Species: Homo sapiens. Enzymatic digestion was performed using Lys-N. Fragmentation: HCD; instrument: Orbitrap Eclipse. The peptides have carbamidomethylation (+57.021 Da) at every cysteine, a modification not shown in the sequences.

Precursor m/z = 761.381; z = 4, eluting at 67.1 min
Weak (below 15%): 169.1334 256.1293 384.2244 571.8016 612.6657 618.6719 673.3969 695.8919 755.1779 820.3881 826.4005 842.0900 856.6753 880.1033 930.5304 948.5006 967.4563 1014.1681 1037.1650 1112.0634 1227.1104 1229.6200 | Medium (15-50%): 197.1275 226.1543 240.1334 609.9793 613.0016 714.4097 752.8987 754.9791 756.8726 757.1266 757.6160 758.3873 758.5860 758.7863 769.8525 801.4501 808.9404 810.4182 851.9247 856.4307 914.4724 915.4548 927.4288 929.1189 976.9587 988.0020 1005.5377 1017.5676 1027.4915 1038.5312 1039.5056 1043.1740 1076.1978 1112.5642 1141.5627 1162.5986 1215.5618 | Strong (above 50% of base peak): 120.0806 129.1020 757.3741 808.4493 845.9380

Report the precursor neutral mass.
3041.495 Da, found by subtracting 1.00728 from the m/z and multiplying the difference by 4.

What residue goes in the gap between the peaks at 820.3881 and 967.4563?
The residue matching the gap of 147.0682 is phenylalanine (F), residue mass 147.0684.

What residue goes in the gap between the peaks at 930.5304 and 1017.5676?
The match is serine (S): gap 87.0372, residue mass 87.0320.

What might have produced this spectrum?
KEFNAETFTFHADICTLSEKERQIK
Estimated confidence: high, 99%
Other contenders: -

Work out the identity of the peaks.
120.0806 = imm F, 129.1020 = y(1)-H2O, 240.1334 = b(2)-H2O, 609.9793 = y(15) 3+, 673.3969 = y(5), 752.8987 = y(12) 2+, 756.8726 = parent-H2O 4+, 757.1266 = parent-NH3 4+, 757.3741 = parent-NH3 4+ isotope, 769.8525 = b(13) 2+, 810.4182 = y(13) 2+, 820.3881 = b(7), 826.4005 = b(14) 2+, 842.0900 = y(21) 3+, 845.9380 = y(14) 2+, 880.1033 = y(22) 3+, 914.4724 = y(15) 2+, 929.1189 = y(23) 3+, 930.5304 = y(7), 967.4563 = b(8), 988.0020 = y(16) 2+, 1017.5676 = y(8), 1038.5312 = y(17) 2+, 1112.0634 = y(18) 2+, 1112.5642 = y(18) 2+ isotope, 1162.5986 = y(19) 2+, 1215.5618 = b(10), 1227.1104 = y(20) 2+
Another precursor seems to contribute: KPSAPVVSGPAARATPQHTVSFTCESHGFSPRDITL (5+, m/z 761.99): 226.1543 = b(2), 384.2244 = b(4), 714.4097 = y(6), 801.4501 = y(7), 1005.5377 = y(9), 1229.6200 = y(11)